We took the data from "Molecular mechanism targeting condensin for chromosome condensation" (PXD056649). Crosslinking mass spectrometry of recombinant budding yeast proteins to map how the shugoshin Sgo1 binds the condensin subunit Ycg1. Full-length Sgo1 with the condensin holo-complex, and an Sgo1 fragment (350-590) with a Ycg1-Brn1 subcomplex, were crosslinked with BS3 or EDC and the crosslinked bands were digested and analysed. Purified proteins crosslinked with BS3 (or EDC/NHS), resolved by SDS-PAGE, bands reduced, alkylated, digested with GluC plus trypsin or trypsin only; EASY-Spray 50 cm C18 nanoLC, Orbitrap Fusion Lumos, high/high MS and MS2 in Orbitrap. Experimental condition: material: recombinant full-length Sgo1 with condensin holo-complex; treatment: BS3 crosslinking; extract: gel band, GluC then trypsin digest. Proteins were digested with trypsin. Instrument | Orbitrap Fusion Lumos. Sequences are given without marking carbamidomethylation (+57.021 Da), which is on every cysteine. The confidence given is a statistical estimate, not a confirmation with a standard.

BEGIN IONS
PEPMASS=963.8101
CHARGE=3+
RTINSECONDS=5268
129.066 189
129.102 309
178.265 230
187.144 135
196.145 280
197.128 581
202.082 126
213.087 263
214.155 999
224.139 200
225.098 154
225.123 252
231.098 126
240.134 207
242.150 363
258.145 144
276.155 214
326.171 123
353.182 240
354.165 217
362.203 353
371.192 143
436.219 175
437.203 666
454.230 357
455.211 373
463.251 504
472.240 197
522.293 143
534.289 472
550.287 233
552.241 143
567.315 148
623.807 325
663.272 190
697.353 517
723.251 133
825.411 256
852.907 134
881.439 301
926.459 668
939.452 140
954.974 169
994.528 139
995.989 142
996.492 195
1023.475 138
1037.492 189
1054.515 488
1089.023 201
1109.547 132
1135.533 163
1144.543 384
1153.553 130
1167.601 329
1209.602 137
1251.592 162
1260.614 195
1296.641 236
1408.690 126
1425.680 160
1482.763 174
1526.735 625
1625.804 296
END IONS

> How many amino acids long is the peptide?
Residues: 25.

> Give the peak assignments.
a2 214.155; y8 926.459; y13 1526.735; y6 697.353; y4 463.251; y9 1054.515; y5 534.289; y20-17(2+) 1144.543; b4-17 455.211; b2 242.150; b4-18 454.230; y3 362.203; y10 1167.601; b11-18(2+) 623.807; y1-18 129.102; b8-18 881.439; y14 1625.804; int. ET-18 213.087; y7 825.411; b2-17 225.123; b3-18 353.182; y11 1296.641; b3-17 354.165; y19(2+) 1089.023; b2-18 224.139; b4 472.240; y17(2+) isotope 996.492; y9-17 1037.492; y12 1425.680; b5-18 567.315; y2-17 258.145; b3 371.192; y17(2+) 995.989; y16(2+) 939.452; b9-18 994.528; y21(2+) 1209.602; b15-18(2+) 852.907; b10-18 1109.547; int. ET 231.098

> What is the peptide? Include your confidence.
QIETIQADLN(+0.98)HVTEELQTQYATSQK, 0.95

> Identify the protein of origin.
Structural maintenance of chromosomes protein 2 (SMC2, P38989), residues 689 to 713.

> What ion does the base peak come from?
The ion a2 accounts for m/z 214.155: the first 2 residues (QI), charge 1+, minus CO.